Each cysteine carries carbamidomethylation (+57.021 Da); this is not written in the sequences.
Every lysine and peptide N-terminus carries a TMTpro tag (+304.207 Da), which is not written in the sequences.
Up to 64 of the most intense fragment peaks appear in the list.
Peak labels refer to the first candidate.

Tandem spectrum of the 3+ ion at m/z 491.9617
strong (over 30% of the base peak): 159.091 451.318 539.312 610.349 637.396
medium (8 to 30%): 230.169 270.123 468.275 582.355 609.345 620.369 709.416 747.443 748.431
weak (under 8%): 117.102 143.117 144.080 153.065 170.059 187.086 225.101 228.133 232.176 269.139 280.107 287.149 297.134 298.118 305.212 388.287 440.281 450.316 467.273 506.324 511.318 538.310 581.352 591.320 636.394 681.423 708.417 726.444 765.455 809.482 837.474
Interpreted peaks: 451.318 -> y1; 637.396 -> y2; 765.455 -> y3; 468.275 -> b1; 539.312 -> b2; 610.349 -> b3; 709.416 -> b4; 837.474 -> b5; 620.369 -> y2-NH3; 747.443 -> y3-H2O; 748.431 -> y3-NH3; 440.281 -> a1; 511.318 -> a2; 582.355 -> a3; 681.423 -> a4; 809.482 -> a5; 228.133 -> VQ internal; 159.091 -> immonium W; 305.212 -> tag ion
Assignment: YAAVQWK
Posterior probability: 0.99
Competing matches: none in contention
Calculated mass: 1472.8637 Da; Mass error: -0.3 ppm; Explained intensity: 83%; Bonds covered: 6 of 6; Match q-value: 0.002; Stretches of unproven order: none

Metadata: The protease used was trypsin. The instrument was Orbitrap Exploris 480. Charge deconvolution was applied to those fragments whose charge was readable.